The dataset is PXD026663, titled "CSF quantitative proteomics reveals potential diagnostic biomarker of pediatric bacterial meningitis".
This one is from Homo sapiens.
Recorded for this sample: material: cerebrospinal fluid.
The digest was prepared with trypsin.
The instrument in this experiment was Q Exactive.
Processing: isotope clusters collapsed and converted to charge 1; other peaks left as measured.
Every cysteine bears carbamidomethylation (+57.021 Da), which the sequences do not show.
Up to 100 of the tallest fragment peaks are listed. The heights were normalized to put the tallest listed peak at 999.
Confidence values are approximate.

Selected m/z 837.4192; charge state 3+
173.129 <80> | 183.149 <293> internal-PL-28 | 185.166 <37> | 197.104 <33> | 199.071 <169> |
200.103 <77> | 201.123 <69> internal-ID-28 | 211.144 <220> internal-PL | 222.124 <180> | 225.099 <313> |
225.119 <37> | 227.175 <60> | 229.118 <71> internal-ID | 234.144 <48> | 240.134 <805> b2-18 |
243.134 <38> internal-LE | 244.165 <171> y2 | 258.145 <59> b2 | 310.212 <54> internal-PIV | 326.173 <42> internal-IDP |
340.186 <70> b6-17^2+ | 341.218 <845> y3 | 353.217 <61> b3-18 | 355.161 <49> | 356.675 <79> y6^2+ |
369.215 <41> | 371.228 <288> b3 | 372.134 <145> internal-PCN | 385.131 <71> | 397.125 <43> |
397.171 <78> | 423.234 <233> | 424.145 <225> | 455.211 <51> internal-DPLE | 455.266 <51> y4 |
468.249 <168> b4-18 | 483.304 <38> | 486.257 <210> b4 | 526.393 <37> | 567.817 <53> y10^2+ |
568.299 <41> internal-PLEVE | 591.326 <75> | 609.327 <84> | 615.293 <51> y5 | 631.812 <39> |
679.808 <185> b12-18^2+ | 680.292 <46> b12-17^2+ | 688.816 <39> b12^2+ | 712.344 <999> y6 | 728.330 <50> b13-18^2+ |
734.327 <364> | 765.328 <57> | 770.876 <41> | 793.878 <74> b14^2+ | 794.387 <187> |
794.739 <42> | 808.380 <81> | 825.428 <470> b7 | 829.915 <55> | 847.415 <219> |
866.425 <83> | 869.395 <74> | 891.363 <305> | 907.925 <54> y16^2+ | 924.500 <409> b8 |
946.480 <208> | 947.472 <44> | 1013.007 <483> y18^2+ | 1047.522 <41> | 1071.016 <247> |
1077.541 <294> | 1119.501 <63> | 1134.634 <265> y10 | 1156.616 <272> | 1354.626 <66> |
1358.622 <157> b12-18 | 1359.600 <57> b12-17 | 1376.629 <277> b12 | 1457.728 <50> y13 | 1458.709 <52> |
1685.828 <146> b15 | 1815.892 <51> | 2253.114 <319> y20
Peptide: EKIDPLEVEEGDPIVLPCNPPK plus a sodium ion in place of a proton (+21.982 Da), site not determined
Certainty: very likely
Protein's organism: Homo sapiens